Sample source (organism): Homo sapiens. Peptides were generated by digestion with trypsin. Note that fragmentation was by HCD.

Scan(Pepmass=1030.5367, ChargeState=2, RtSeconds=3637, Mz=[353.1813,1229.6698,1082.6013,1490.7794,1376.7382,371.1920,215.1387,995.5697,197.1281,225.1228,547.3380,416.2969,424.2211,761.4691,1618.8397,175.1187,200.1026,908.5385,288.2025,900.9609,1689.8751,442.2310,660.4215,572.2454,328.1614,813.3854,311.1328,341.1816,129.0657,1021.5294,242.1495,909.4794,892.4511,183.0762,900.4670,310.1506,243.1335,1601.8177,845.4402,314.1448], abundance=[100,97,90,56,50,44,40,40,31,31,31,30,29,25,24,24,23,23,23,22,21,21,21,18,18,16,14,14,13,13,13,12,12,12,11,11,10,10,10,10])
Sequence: EIQAQNFFSSFTLMKLR
How sure: confident
Alternative assignments: none
Mods: none; Chemical formula: C94H146N24O26S; Monoisotopic mass: 2059.0561 Da; Precursor mass error: +1.3 ppm; Share of listed intensity explained: 89%; Cleavages seen: 15 of 16; Taxon: Homo sapiens
Annotated peaks: [(175.1187, "y1"), (200.1026, "int. QA"), (215.1387, "a2"), (225.1228, "b2-18"), (242.1495, "int. IQ"), (243.1335, "b2"), (288.2025, "y2"), (314.1448, "int. AQN"), (328.1614, "int. QAQ"), (353.1813, "b3-18"), (371.1920, "b3"), (416.2969, "y3"), (424.2211, "b4-18"), (442.2310, "b4"), (547.3380, "y4"), (660.4215, "y5"), (761.4691, "y6"), (813.3854, "b7-18"), (845.4402, "y14^2"), (900.4670, "y15-18^2"), (900.9609, "y15-17^2"), (908.5385, "y7"), (909.4794, "y15^2"), (995.5697, "y8"), (1021.5294, "parent-18^2"), (1082.6013, "y9"), (1229.6698, "y10"), (1376.7382, "y11"), (1490.7794, "y12"), (1601.8177, "y13-17"), (1618.8397, "y13"), (1689.8751, "y14")]